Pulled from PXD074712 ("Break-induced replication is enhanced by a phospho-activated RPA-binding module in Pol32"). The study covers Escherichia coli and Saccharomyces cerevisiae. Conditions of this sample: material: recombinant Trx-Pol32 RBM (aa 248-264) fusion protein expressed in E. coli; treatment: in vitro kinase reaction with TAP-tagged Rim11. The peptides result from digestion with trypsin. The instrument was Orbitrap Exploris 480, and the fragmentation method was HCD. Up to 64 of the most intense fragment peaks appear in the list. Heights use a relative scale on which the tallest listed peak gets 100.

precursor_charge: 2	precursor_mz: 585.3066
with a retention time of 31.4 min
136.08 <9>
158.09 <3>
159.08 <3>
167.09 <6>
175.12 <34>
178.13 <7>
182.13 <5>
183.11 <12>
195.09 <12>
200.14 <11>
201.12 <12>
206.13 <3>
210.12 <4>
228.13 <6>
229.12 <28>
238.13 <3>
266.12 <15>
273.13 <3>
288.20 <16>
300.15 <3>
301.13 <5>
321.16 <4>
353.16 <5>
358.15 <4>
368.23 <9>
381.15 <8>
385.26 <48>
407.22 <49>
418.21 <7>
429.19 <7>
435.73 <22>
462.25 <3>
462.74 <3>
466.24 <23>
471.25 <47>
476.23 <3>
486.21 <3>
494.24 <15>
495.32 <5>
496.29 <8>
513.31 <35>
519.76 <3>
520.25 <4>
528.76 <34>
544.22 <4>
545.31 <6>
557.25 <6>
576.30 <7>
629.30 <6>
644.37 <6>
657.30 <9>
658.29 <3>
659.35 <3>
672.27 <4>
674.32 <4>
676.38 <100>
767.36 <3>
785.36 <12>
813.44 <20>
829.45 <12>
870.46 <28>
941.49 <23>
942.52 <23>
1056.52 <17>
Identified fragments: 136.08 immonium Y; 158.09 y1-NH3; 167.09 internal-GH-CO; 175.12 y1; 195.09 internal-GH; 201.12 a2; 229.12 b2; 266.12 internal-AGH; 273.13 internal-HY-CO; 288.20 y2; 300.15 b3; 301.13 internal-HY; 358.15 internal-GHY; 368.23 y3-NH3; 381.15 internal-DAGH; 385.26 y3; 407.22 y6++; 429.19 internal-HYQ; 435.73 y7++; 462.74 y8-NH3++; 466.24 a5; 471.25 y8++; 486.21 internal-GHYQ; 494.24 b5; 496.29 y4-NH3; 513.31 y4; 519.76 y9-H2O++; 520.25 y9-NH3++; 528.76 y9++; 576.30 precursor-H2O++; 629.30 a6; 657.30 b6; 659.35 y5-NH3; 676.38 y5; 785.36 b7; 813.44 y6; 870.46 y7; 941.49 y8; 1056.52 y9
Candidate sequences: {"LDAGHYQPLR": "very high, 99%"}
Mods: none
Elemental formula: C52H80N16O15
Error: -0.2 ppm
Cleavages seen: 9 of 9
Source protein: 23S rRNA (guanine(745)-N(1))-methyltransferase (rlmA, P36999)
Residues: 62-71
Species: Escherichia coli
Termini: one end was not made by the enzyme
Order not fixed by the main ion series: none